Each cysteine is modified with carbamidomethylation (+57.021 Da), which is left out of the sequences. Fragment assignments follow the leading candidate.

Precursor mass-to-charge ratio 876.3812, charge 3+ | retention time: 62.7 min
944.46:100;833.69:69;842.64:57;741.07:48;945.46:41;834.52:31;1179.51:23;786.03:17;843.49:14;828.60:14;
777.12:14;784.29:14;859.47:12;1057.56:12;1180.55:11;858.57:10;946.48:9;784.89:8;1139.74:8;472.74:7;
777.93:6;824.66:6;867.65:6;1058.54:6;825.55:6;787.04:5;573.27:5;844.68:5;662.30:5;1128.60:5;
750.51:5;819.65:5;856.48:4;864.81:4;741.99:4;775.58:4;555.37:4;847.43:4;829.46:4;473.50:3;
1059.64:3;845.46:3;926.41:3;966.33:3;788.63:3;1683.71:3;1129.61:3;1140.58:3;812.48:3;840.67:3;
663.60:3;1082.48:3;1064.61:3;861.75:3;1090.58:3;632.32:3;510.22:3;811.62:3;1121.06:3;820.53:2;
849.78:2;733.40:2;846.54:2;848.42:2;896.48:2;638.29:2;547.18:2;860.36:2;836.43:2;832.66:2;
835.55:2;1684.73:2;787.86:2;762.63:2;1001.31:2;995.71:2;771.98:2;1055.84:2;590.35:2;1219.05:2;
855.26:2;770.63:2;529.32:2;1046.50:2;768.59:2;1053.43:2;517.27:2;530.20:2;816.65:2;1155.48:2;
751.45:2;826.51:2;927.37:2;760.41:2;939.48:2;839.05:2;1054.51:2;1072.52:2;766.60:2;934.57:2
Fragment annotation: 632.32 y6, 847.43 y8 +SQ, 944.46 y9 +P, 1057.56 y10 +L, 1128.60 y11 +A, 995.71 y18²⁺, 1139.74 y20²⁺ +CK, 510.22 b3 +YWC, 638.29 b4 +K, 750.51 b11²⁺, 786.03 b12²⁺ +A, 1683.71 b13 +L, 842.64 b13²⁺, 777.12 b12-H2O²⁺, 833.69 b13-H2O²⁺, 848.42 y8 isotope, 945.46 y9 isotope, 1058.54 y10 isotope, 1129.61 y11 isotope, 1684.73 b13 isotope
Proposed sequence: YWCKWN[Deamidated]NTGCQALPSQDEGPSK
P(correct): 70%
Also possible: YWCKWNN[Deamidated]TGCQALPSQDEGPSK (prob. 25%)
The peaks do not settle the modification site.
Protein match: Polymeric immunoglobulin receptor (PIGR, P01833) | Protein's organism: Homo sapiens

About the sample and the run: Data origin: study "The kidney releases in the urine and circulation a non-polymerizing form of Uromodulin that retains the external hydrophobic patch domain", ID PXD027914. The sample material stems from Homo sapiens. Proteolytic enzyme: trypsin. Fragmentation was carried out by CID. Fragment masses are of low resolution, good to about 0.5 m/z.